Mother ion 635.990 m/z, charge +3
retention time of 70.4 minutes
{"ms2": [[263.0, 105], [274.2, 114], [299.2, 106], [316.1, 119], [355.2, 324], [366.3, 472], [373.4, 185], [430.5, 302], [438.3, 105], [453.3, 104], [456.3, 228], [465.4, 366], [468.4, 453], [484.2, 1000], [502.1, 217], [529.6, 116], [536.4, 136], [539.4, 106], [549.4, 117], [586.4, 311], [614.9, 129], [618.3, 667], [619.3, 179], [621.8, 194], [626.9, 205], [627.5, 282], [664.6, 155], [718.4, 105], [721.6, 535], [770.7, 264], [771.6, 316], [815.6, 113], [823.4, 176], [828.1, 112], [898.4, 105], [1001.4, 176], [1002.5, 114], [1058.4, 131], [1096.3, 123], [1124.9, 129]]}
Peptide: NEEDATELVGLAQAVNAR[Label:13C(6)]
Match probability: 90%
Alternatives: none
Mods: a heavy SILAC label on R18
Chemical formula: C72[13C]6H130N24O31
Calculated monoisotopic mass: 1904.9535 Da
Explained intensity: 40%
Species: Mus musculus
Residues the ladder does not order: N1-E3, D4-V9, A17-R18
Assigned peaks: y3 = 366.3, y4 = 465.4, y5 = 536.4, y6 = 664.6, y9++ = 453.3, b3 = 373.4, b9 = 1001.4, b10 = 1058.4, b10++ = 529.6, b11++ = 586.4, b12++ = 621.8, b14++ = 721.6, b16++ = 828.1, y7-NH3 = 718.4, y12-H2O++ = 614.9, b3-H2O = 355.2, b9 iso1 = 1002.5

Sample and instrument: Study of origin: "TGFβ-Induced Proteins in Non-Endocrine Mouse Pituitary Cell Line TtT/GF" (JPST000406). This one is from Mus musculus. Conditions of this sample: strain: TtT/GF; material: cultured cells; silac mix: vehicle (light) and TGFβ (heavy); fraction: fraction 1. Enzymatic digestion was performed using trypsin. Instrument | LTQ Orbitrap. Fragment masses are of low resolution, good to about 0.5 m/z.